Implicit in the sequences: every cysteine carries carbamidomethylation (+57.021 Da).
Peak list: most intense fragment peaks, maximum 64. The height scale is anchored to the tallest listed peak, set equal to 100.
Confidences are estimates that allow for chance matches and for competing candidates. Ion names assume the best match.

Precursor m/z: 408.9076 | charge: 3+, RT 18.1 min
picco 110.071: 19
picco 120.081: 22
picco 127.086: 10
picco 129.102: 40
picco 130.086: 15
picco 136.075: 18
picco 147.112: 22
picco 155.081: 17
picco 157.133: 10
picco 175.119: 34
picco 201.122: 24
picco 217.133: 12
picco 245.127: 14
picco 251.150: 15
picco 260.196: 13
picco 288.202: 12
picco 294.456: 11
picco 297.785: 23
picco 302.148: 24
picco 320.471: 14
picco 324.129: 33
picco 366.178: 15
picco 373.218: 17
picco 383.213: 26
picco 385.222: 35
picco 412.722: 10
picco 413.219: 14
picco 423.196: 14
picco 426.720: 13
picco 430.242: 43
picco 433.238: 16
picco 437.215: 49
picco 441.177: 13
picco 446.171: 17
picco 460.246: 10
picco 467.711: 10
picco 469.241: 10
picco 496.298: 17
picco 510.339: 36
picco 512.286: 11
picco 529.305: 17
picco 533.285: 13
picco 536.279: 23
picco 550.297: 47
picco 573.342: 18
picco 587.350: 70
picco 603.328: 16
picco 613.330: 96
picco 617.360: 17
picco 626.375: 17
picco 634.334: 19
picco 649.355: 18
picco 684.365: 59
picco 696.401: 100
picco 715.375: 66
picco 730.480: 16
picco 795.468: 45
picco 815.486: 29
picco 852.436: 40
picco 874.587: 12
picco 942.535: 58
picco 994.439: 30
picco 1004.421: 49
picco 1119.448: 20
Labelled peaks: y1 147.112 | y2 260.196 | y4 510.339 | y6 696.401 | y7 795.468 | y8 942.535 | b4 430.242 | b5 529.305 | b7 715.375 | b8 852.436 | b8++ 426.720 | y1-H2O 129.102 | y1-NH3 130.086 | b4-NH3 413.219 | b5-NH3 512.286 | int(GPF) 302.148 | int(ADH) 324.129 | int(DHL) 366.178 | int(VADH) 423.196 | int(ADHL) 437.215 | immonium H 110.071 | immonium F 120.081
Matches:
1) KGPFVADHLLK | 99%
Formula: C58H93N15O14
Error: -1.4 ppm
Intensity explained: 42%
Backbone bonds with an ion: 7 of 10
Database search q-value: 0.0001
Taxon: Chlamydomonas reinhardtii
Neutral mass: 1223.701 Da
Order taken from the database: K1-P3, A6-D7

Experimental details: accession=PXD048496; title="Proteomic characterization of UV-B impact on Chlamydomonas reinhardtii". The sample comes from Chlamydomonas reinhardtii. Recorded for this sample: material: cells, membrane-enriched pellet; treatment: control (UV-B blocked); time: 16 h; medium: High Salt Medium. Peptides were generated by digestion with trypsin. Spectrometer: Q Exactive HF.